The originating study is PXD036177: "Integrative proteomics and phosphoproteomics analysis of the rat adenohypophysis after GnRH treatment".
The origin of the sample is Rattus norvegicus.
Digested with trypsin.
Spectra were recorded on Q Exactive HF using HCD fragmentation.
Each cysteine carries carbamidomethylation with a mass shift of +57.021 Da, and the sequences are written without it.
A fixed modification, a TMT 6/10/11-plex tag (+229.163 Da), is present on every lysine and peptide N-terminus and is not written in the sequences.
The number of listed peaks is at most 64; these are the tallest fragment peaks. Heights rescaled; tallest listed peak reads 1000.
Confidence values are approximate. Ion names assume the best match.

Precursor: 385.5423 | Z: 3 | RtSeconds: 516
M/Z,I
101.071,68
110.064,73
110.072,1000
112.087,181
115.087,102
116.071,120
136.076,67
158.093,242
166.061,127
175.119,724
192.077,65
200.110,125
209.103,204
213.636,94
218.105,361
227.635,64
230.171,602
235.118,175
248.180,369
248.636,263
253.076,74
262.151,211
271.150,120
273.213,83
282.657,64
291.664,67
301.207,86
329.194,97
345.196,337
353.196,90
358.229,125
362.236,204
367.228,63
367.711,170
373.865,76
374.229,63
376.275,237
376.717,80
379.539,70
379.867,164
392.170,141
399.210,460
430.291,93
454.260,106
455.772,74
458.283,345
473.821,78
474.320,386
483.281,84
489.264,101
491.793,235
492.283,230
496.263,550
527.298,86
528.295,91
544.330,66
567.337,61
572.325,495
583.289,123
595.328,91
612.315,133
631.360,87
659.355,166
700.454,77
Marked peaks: {"y1 +R": 175.119, "y2 +S": 262.151, "y3 +H": 399.210, "y3 2+": 200.110, "y4 +P": 496.263, "y4 2+": 248.636, "y5 +S": 583.289, "b1 +D": 345.196, "b2 +L": 458.283, "b3 +N": 572.325, "b4 +S": 659.355, "y1-NH3": 158.093, "a2": 430.291, "a3": 544.330, "a4": 631.360, "p-H2O 3+": 379.539, "p-NH3 3+": 379.867, "int(PH)": 235.118, "H immonium": 110.072, "R-NH3 immonium": 112.087, "tag ion": 230.171}
Interpretation: DLNSPHSR
ID confidence: 99%
Runners-up: nothing close
Modifications: only the fixed ones
Chemical formula: C45[13C]4H80N15[15N]O16
Precursor mass error: +0.7 ppm
Matched intensity: 55%
Backbone bonds with an ion: 7 of 7
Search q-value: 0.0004
Organism: Rattus norvegicus
Neutral mass: 1153.605 Da